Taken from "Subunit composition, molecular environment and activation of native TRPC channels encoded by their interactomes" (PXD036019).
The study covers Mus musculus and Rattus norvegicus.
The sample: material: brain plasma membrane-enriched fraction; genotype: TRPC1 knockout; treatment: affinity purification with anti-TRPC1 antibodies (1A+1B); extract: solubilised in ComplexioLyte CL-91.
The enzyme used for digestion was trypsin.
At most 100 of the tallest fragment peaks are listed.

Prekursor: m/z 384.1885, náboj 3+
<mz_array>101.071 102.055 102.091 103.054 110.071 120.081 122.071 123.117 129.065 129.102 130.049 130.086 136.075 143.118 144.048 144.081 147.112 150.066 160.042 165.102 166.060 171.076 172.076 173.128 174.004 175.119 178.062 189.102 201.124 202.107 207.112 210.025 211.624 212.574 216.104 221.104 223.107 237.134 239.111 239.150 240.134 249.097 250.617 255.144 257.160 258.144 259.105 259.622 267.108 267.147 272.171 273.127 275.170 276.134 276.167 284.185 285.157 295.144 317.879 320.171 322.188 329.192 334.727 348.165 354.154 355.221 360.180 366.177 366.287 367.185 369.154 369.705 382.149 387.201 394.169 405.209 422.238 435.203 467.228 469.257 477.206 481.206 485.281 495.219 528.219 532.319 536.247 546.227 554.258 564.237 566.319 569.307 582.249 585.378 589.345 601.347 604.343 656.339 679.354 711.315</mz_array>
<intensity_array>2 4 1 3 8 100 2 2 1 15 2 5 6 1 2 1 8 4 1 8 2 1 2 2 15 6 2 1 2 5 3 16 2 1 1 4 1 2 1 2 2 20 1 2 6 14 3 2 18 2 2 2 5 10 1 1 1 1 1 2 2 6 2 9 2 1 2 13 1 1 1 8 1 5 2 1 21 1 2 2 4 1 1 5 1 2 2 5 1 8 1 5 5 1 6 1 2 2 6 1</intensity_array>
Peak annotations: y1 147.112; y2 275.170; y3 422.238; y3(2+) 211.624; y4 569.307; y4(2+) 285.157; y5 656.339; b2 267.108; b3 366.177; b4 495.219; b5 582.249; y1-18 129.102; y1-17 130.086; y2-18 257.160; y2-17 258.144; y3-17 405.209; b2-18 249.097; b3-18 348.165; b4-18 477.206; b5-18 564.237; b6-18 711.315; a1 102.055; a2 239.111; a4 467.228; a5 554.258; HV internal 237.134; FF-28 internal 267.147; FQ internal 276.134; FF internal 295.144; immonium Q 101.071; immonium H 110.071; immonium F 120.081; b3+i 367.185
Rank 1: EHVESFFQK
Probability: 0.99
Modifications: none; Chemical formula: C53H75N13O16; Precursor mass error: -1.6 ppm; Bonds covered: 7 of 8; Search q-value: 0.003